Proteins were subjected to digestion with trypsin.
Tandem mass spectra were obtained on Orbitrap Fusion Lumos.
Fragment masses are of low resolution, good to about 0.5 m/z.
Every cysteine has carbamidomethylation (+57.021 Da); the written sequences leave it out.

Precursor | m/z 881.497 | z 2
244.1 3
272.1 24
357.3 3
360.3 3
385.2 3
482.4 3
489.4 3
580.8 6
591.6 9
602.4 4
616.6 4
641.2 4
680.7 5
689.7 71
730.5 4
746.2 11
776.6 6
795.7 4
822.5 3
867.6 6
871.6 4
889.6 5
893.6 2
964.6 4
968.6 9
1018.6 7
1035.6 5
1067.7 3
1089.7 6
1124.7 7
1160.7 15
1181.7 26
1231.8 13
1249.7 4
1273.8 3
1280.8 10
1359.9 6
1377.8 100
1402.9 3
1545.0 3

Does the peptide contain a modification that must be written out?
No modification to report.

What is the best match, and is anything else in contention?
GDVLPVGGVTHKIEAAAK
Reliability: 99%

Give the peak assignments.
360.3: y4
489.4: y5
602.4: y6
730.5: y7
867.6: y8
968.6: y9
1067.7: y10
1124.7: y11
1181.7: y12
591.6: y12++
1280.8: y13
641.2: y13++
1377.8: y14
689.7: y14++
746.2: y15++
795.7: y16++
272.1: b3
385.2: b4
482.4: b5
1160.7: b12
1273.8: b13
1402.9: b14
1545.0: b16
1359.9: y14-H2O
776.6: b9-H2O
244.1: a3
357.3: a4

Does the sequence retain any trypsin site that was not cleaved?
1 altogether: after K12.